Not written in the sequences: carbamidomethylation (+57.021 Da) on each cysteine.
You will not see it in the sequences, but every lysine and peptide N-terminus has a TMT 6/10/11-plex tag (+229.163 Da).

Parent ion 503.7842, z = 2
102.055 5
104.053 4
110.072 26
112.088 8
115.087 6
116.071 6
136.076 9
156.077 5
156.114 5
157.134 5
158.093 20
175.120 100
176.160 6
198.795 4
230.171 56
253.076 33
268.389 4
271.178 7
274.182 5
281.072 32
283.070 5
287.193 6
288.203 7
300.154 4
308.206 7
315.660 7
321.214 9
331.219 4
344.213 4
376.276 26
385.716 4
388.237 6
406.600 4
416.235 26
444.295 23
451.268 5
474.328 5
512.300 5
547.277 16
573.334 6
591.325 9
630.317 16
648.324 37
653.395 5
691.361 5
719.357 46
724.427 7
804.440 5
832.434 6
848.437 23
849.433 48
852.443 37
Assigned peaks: 175.120: y1 +R | 288.203: y2 +L | 591.325: y5 +MTA | 287.193: b1 +G | 416.235: b2 +E | 547.277: b3 +M | 648.324: b4 +T | 719.357: b5 +A | 832.434: b6 +L | 158.093: y1-NH3 | 271.178: y2-NH3 | 630.317: b4-H2O | 388.237: a2 | 691.361: a5 | 102.055: E immonium | 104.053: M immonium | 112.088: R-NH3 immonium | 230.171: whole tag
Best match: GEMTALR
How sure: 99%
Mods: only the fixed ones; Chemical formula: C39[13C]4H76N11[15N]O13S; Calculated monoisotopic mass: 1005.5480 Da; Matched intensity: 49%; Cleavages seen: 6 of 6; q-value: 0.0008; Taxon: Homo sapiens; Stretches of unproven order: none

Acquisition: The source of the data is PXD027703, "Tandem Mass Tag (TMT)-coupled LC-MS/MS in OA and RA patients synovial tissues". The biological material was derived from Homo sapiens. Experimental condition: run type: fraction series; material: synovial tissue; mixed groups: rheumatoid arthritis pools and osteoarthritis pools; extract: high pH reversed-phase peptide fraction. Digestion enzyme: trypsin. MS/MS on Q Exactive, fragmentation by HCD.